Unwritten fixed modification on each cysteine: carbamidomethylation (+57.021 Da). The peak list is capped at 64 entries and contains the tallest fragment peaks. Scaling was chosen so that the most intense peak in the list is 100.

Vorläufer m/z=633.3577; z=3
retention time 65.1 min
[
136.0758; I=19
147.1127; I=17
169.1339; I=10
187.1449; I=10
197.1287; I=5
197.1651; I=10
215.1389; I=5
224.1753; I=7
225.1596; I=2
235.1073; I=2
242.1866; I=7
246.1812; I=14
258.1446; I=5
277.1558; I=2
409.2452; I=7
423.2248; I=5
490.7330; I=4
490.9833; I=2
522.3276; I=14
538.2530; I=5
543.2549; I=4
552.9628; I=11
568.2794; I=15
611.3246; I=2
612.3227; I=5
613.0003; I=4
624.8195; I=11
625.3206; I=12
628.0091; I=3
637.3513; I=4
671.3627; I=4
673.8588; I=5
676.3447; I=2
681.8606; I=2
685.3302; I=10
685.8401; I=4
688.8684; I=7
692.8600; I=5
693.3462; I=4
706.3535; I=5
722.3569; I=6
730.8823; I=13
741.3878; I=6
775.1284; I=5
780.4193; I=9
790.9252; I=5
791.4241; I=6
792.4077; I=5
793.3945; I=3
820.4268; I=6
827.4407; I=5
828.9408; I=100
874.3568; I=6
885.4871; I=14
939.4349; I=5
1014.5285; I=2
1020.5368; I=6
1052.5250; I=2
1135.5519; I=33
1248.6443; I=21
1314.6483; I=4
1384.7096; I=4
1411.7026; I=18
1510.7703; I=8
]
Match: KLPVNGFRSYVDLYVK
Certainty: confident
Mods: none
Calculated mass: 1897.0462 Da
Precursor mass error: +2.7 ppm
Protein: DNA topoisomerase 2-beta (TOP2B, Q02880)
Protein positions: 282-297
Protein's organism: Homo sapiens
Order taken from the database: G6-V11
Assigned peaks: 147.11 y1 +K; 246.18 y2 +V; 409.25 y3 +Y; 522.33 y4 +L; 637.35 y5 +D; 673.86 y11^2+; 730.88 y12^2+ +N; 780.42 y13^2+ +V; 828.94 y14^2+ +P; 552.96 y14^3+; 885.49 y15^2+ +L; 242.19 b2 +KL; 688.87 b12^2+; 820.43 y14-NH3^2+; 224.18 b2-H2O; 225.16 b2-NH3; 169.13 internal PV-CO; 197.13 internal PV; 277.16 internal LY; 671.36 internal PVNGFR; 136.08 imm. Y

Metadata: Source organism: Homo sapiens. Experimental condition: strain: U2OS; treatment: hydroxyurea; time: 2 h; extract: His10-SUMO-2 conjugate purification (denaturing). Enzymatic digestion was performed using trypsin. The spectra were recorded with HCD fragmentation.